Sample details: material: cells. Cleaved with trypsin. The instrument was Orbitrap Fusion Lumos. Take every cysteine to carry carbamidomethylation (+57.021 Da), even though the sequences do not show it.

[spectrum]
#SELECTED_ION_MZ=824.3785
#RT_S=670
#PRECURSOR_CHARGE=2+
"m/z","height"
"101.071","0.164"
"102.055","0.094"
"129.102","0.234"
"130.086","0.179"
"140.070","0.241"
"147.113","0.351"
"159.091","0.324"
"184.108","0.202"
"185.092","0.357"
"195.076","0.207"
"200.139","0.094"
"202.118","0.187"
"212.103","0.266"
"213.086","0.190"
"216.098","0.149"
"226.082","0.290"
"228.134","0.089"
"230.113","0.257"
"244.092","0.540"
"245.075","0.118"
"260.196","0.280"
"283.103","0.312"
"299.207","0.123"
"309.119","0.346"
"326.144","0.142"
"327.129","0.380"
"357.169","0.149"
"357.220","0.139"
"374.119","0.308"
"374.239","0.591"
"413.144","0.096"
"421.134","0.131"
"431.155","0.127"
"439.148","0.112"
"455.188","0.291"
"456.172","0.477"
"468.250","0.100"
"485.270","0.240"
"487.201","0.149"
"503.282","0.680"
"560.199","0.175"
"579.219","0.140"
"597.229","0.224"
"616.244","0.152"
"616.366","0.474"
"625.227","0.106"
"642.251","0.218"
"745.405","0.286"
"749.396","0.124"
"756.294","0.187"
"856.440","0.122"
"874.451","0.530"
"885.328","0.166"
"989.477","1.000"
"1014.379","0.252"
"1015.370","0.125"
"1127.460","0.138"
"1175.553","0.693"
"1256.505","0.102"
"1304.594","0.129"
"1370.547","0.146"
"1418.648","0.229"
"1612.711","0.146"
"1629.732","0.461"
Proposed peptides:
1) QTNEWDEEIENLK	99%
PTMs: none
Chemical formula: C70H106N18O28
Precursor mass error: +0.0 ppm
Cleavages seen: 11 of 12
Peaks accounted for: a1 101.071; Imm-E 102.055; y1-H2O 129.102; y1-NH3 130.086; y1 147.113; Imm-W 159.091; int(NL-CO) 200.139; a2 202.118; b2-H2O 212.103; b2-NH3 213.086; int(TN) 216.098; int(NE-H2O) 226.082; int(NL) 228.134; b2 230.113; int(NE) 244.092; int(DE) 245.075; y2 260.196; b3-H2O 326.144; b3-NH3 327.129; int(DEE) 374.119; y3 374.239; int(EWD-H2O) 413.144; int(EWD) 431.155; b4-H2O 455.188; b4-NH3 456.172; y4-H2O 485.270; int(DEEI) 487.201; y4 503.282; int(EWDE) 560.199; y5 616.366; b5-NH3 642.251; y6 745.405; b6-H2O 756.294; y7-H2O 856.440; y7 874.451; b7-H2O 885.328; y8 989.477; b8-H2O 1014.379; b8-NH3 1015.370; b9-H2O 1127.460; y9 1175.553; b10-H2O 1256.505; y10 1304.594; b11-H2O 1370.547; y11 1418.648